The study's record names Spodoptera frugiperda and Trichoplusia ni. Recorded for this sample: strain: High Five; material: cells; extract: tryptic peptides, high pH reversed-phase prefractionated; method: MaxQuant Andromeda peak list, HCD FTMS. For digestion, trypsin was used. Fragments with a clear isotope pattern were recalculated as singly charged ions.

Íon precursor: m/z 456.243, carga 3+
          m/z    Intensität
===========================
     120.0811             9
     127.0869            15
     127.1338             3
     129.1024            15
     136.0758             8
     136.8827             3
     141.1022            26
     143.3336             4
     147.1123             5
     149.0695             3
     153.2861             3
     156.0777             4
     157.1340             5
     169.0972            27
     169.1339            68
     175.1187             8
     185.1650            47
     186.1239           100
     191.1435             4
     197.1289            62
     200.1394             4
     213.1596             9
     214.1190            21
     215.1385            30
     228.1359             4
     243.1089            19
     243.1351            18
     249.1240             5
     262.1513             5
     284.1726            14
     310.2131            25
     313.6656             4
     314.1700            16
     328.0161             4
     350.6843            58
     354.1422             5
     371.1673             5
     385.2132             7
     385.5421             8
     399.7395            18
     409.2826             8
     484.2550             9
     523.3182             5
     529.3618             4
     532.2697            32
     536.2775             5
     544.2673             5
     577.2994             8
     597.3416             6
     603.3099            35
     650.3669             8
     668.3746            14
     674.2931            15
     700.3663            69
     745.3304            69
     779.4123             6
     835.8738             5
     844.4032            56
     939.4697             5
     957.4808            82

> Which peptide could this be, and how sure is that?
NVPVLVAC(cam)ETHK (0.99)

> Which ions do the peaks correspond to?
129.1024 [y1-H2O] | 147.1123 [y1] | 186.1239 [a2] | 214.1190 [b2] | 249.1240 [y4-NH3++] | 284.1726 [y2] | 310.2131 [int PVL] | 385.2132 [y3] | 409.2826 [int VPVL] | 523.3182 [b5] | 577.2994 [y10++] | 674.2931 [y5] | 745.3304 [y6] | 844.4032 [y7] | 939.4697 [y8-H2O] | 957.4808 [y8]

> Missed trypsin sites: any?
No missed cleavages.